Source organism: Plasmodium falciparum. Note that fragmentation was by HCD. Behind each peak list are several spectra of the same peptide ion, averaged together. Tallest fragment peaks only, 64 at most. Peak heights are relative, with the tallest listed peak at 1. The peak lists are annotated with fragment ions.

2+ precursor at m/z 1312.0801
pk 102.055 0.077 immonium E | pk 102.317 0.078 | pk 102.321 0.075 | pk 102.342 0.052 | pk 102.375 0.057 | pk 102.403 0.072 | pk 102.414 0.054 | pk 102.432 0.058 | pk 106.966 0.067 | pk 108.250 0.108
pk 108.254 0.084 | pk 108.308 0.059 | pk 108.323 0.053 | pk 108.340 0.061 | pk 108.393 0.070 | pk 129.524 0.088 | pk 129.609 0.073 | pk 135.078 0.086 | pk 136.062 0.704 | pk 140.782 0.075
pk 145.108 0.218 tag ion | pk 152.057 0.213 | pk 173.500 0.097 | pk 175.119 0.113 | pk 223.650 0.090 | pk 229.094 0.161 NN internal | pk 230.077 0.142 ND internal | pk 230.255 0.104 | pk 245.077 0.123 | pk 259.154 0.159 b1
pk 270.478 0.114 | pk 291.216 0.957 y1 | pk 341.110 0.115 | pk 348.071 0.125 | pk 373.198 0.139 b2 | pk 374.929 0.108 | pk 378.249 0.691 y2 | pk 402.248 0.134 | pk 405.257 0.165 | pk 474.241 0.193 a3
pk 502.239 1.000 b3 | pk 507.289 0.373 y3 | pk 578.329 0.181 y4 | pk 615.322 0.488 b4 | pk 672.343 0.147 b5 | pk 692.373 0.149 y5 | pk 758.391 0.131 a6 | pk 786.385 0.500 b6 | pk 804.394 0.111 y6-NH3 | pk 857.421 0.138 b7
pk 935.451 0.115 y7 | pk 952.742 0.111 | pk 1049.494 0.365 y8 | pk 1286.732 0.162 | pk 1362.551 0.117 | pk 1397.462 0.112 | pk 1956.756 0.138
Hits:
1. [iTRAQ4plex]-NNELGNANDNNEMNNENAESK[iTRAQ4plex] (99%)
Chemical formula: C96[13C]6H163N33[15N]2O44S
Calculated monoisotopic mass: 2622.1456 Da
Matched intensity: 61%
Bond coverage: 14 of 20
Order taken from the database: N8-M13, N15-E16